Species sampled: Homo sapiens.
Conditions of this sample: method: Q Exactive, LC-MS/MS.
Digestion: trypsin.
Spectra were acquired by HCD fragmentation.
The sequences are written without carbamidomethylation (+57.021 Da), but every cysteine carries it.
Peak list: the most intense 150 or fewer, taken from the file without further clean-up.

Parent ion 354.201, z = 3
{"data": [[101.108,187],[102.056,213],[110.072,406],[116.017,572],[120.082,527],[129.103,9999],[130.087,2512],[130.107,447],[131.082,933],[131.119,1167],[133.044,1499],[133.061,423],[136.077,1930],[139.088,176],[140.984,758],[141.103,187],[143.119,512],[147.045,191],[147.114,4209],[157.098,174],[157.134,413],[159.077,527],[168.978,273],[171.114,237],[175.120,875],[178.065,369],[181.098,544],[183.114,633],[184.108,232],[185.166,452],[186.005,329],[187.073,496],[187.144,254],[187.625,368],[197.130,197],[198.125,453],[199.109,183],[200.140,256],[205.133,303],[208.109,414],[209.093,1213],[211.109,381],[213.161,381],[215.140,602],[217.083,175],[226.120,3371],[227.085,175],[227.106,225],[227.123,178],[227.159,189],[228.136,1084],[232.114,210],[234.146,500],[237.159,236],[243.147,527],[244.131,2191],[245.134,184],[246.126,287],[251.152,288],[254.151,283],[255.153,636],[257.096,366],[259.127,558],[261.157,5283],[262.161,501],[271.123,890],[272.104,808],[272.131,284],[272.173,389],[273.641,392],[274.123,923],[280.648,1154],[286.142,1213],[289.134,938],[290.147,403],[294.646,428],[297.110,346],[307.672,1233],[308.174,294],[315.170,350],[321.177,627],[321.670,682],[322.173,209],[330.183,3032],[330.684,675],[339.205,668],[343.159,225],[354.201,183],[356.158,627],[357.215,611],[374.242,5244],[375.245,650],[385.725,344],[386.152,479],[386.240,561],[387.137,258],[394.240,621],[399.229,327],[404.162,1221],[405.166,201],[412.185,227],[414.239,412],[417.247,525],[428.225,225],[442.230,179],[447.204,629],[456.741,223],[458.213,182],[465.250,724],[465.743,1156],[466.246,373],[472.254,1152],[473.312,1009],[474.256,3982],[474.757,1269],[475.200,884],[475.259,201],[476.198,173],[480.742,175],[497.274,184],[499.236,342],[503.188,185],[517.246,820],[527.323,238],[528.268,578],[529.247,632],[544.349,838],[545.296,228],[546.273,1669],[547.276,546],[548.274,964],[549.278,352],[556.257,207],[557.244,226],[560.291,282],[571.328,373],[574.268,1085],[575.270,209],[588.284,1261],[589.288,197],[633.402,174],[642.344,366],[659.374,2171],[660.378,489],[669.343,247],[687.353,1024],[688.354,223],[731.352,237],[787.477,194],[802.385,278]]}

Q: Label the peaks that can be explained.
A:
101.108  immonium K
129.103  y1-H2O
130.087  y1-NH3
130.107  y1-H2O M+1
131.082  y2²⁺
133.044  immonium C(cam)
147.114  y1
187.625  y3²⁺
237.159  y4²⁺
243.147  y2-H2O
244.131  y2-NH3
245.134  y2-NH3 M+1
246.126  a2
259.127  b4²⁺
261.157  y2
262.161  y2 M+1
274.123  b2
286.142  int(DAV)
294.646  b5²⁺
315.170  int(KDA)
354.201  precursor³⁺
357.215  y3-NH3
374.242  y3
375.245  y3 M+1
385.725  y7-NH3²⁺
394.240  y7²⁺
399.229  int(DAVL)
404.162  int(CKD)
405.166  int(CKD) M+1
414.239  int(KDAV)
465.250  y8-H2O²⁺
465.743  y8-NH3²⁺
466.246  y8-NH3²⁺ M+1
473.312  y4
474.256  y8²⁺
474.757  y8²⁺ M+1
475.200  int(CKDA)
475.259  y8²⁺ M+2
476.198  int(CKDA) M+1
499.236  b4-H2O
517.246  b4
527.323  y5-NH3
544.349  y5
560.291  a5
588.284  b5
589.288  b5 M+1
642.344  y6-NH3
659.374  y6
660.378  y6 M+1
669.343  b6-H2O
687.353  b6
688.354  b6 M+1
787.477  y7

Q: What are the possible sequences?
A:
1. LCKDAVLNK	very strong

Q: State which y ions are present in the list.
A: y1, y2, y3, y4, y5, y6, y7 and y8.